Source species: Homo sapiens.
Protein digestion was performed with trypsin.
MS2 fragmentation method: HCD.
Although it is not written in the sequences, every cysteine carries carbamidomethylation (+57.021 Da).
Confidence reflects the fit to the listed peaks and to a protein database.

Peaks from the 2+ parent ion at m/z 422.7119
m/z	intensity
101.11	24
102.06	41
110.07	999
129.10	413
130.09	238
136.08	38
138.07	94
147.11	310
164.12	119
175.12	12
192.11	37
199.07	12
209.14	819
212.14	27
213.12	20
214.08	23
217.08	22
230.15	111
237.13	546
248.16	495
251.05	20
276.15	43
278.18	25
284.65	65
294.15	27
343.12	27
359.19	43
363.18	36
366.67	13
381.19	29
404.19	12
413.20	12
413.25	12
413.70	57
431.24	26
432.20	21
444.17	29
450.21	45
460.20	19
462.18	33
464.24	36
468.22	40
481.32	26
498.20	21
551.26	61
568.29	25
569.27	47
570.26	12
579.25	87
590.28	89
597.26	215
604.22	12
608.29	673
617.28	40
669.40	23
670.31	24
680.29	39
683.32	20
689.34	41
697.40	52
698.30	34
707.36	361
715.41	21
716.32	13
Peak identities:
y1: 147.11
y2: 248.16
y4: 464.24
y5: 551.26
y6: 608.29
y7: 707.36
b2: 237.13
b3: 294.15
b4: 381.19
b5: 468.22
b6: 597.26
b7: 698.30
y1-H2O: 129.10
y1-NH3: 130.09
y2-H2O: 230.15
y3-H2O: 359.19
y6-H2O: 590.28
y7-H2O: 689.34
b3-H2O: 276.15
b5-H2O: 450.21
b6-H2O: 579.25
b7-H2O: 680.29
a2: 209.14
a6: 569.27
a7: 670.31
prec-H2O++: 413.70
internal SE-H2O: 199.07
internal SE: 217.08
K immonium: 101.11
E immonium: 102.06
H immonium: 110.07
Top candidate: HVGSSETK
Match probability: 0.99
Molecular formula: C34H57N11O14; Source protein: Pyrroline-5-carboxylate reductase 3 (PYCR3, Q53H96); Organism: Homo sapiens; Residues the ladder does not order: none